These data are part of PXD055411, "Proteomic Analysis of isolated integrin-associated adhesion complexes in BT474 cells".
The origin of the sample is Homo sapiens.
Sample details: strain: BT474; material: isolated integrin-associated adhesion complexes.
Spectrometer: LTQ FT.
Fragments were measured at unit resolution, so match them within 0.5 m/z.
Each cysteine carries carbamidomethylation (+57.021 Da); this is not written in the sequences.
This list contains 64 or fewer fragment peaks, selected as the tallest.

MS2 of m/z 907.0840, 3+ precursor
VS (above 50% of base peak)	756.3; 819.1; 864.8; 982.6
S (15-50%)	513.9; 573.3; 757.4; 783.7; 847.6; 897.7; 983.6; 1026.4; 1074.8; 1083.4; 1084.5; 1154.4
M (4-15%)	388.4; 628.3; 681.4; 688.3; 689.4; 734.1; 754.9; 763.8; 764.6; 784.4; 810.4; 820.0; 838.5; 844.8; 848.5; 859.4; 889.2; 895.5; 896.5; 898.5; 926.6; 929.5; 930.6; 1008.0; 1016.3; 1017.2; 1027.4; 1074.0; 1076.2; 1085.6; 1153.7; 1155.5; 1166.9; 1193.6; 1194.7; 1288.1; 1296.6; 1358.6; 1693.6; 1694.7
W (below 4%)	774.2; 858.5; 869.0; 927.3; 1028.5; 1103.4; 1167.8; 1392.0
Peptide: unidentified